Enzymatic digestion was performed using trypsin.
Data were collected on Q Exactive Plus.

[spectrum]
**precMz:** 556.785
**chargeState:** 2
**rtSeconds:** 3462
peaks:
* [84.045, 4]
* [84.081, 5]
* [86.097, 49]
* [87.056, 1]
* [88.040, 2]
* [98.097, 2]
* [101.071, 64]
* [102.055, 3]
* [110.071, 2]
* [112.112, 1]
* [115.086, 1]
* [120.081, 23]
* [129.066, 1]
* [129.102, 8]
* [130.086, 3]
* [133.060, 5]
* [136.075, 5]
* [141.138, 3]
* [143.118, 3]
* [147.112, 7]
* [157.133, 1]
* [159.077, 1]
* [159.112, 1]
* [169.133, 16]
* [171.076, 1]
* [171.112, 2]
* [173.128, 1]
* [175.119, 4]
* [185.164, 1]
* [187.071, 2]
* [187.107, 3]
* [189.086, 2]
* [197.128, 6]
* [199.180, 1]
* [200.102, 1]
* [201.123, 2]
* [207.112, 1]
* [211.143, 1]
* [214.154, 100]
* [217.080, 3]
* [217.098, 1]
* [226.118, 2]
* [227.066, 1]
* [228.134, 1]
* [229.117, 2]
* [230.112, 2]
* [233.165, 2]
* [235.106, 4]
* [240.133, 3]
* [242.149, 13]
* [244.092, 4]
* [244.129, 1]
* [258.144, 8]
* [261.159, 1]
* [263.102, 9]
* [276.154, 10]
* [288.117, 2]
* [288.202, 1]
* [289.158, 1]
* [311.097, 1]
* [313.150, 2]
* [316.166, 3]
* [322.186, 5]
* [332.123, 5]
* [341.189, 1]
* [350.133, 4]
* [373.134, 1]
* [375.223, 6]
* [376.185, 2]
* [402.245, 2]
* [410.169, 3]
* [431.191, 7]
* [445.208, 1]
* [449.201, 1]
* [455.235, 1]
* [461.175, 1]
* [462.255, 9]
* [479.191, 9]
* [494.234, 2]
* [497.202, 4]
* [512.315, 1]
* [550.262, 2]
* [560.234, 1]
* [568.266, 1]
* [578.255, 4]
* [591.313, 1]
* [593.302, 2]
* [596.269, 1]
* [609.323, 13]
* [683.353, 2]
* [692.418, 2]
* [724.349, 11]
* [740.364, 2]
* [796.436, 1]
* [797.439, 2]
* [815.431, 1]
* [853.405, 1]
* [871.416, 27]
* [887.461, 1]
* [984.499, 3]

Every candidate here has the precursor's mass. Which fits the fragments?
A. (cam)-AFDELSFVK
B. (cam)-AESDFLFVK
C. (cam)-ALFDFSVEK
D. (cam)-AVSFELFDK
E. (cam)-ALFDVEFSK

(cam)-ALFDFSVEK, listed as C. Count the b and y ions that match: 3 for A, 3 for B, 10 for C, 4 for D and 7 for E.

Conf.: probable
Explained peaks:
- imm E-H2O, 84.045
- imm K-NH3, 84.081
- imm L/I, 86.097
- imm D, 88.040
- a(1), 101.071
- imm E, 102.055
- imm F, 120.081
- b(1), 129.066
- y(1)-H2O, 129.102
- y(1)-NH3, 130.086
- y(1), 147.112
- internal-SV-CO, 159.112
- internal-SV, 187.107
- internal-VE-CO, 201.123
- internal-FS-CO, 207.112
- a(2), 214.154
- internal-FS-H2O, 217.098
- internal-VE, 229.117
- internal-LF-CO, 233.165
- internal-FS, 235.106
- b(2), 242.149
- y(2)-H2O, 258.144
- internal-LF, 261.159
- internal-FD, 263.102
- y(2), 276.154
- internal-DFS-H2O, 332.123
- internal-DFS, 350.133
- y(3), 375.223
- internal-LFD, 376.185
- internal-FDF, 410.169
- internal-DFSV, 449.201
- y(4), 462.255
- internal-FDFS, 497.202
- y(5)-H2O, 591.313
- y(5), 609.323
- y(6), 724.349
- y(7)-H2O, 853.405
- y(7), 871.416
- y(8), 984.499